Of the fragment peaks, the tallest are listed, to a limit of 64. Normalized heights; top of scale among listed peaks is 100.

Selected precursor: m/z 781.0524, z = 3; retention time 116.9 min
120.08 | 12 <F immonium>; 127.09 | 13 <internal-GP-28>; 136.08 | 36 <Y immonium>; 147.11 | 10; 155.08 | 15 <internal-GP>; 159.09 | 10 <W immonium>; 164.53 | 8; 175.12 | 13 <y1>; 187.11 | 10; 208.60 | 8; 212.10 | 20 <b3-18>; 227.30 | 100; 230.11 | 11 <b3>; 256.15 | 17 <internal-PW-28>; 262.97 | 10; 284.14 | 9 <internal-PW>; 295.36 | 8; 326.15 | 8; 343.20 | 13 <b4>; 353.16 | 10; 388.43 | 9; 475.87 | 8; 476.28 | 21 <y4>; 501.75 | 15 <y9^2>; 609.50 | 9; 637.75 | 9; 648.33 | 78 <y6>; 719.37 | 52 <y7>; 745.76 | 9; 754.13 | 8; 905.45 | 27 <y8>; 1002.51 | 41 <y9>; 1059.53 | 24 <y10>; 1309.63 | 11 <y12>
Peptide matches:
1. GTAILNTVFDSYGPWAGDISTR | 90%
Elemental formula: C105H157N27O34 | Monoisotopic mass: 2340.1386 Da | Intensity explained: 66% | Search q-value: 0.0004 | Measured neutral mass: 2340.135 Da

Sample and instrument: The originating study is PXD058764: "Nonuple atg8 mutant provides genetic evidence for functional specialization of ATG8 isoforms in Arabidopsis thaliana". The sample was prepared from Arabidopsis thaliana. The study tests whether the nine ATG8 isoforms of Arabidopsis thaliana have specialised functions, using a nonuple atg8 mutant complemented with single isoforms. Proximity labelling proteomics (TurboID fused to ATG8A or ATG8H, with TurboID alone as control) in seedlings under nitrogen starvation or control medium identifies isoform-specific interactors. Conditions of this sample: strain: Col-0; material: seedlings, 7-day-old; extract: streptavidin pull-down of biotinylated proteins, on-bead trypsin digest. Digested with trypsin. Mass spectrometer: Orbitrap Exploris 480. Fragmentation method: HCD.